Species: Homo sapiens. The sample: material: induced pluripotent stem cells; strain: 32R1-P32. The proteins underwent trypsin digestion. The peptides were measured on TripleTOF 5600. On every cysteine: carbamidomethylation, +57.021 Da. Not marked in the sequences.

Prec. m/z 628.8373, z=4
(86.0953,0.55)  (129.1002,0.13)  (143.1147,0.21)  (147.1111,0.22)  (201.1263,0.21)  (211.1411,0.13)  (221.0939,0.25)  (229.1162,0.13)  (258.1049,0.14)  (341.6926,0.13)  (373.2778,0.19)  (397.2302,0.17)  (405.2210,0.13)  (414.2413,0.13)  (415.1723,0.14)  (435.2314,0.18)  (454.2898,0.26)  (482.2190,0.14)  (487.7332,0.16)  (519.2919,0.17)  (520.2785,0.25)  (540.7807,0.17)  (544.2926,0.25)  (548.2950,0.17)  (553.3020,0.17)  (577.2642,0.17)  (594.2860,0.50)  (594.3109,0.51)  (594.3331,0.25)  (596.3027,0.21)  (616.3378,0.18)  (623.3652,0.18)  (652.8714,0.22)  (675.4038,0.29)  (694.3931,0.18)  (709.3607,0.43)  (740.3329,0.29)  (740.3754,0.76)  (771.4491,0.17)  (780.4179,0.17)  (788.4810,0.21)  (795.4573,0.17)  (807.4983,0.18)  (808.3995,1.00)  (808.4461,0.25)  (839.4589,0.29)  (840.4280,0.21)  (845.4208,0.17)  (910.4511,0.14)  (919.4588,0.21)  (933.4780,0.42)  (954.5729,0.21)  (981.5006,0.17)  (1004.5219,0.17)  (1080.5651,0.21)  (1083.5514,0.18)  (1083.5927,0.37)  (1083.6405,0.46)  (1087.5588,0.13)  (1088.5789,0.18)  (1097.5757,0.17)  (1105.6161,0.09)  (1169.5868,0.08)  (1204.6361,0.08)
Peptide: ALCHLNVPVTVVLDAAVGYIMEK 0.90
PTMs: only the fixed ones; Theoretical neutral mass: 2511.3229 Da; Mass error: -1.1 ppm; Matched intensity: 35%; Backbone bonds with an ion: 10 of 22; Protein: Translation initiation factor eIF2B subunit alpha (EIF2B1, Q14232); Protein positions: 167-189; Protein's organism: Homo sapiens; Order taken from the database: A1-H4, L5-V7, P8-V9, V12-D14, A16-V17, G18-Y19, I20-E22
Explained peaks: 808.3995 b7, 740.3754 y6, 86.0953 immonium L/I, 594.3109 b11-NH3^2+, 520.2785 y4, 544.2926 b10-H2O^2+, 147.1111 y1, 596.3027 y11-H2O^2+, 553.3020 b10^2+, 780.4179 a7, 981.5006 y9, 1004.5219 b9, 258.1049 int DAA, 482.2190 b4, 910.4511 y8, 129.1002 y1-H2O, 1087.5588 b10-H2O, 1204.6361 b11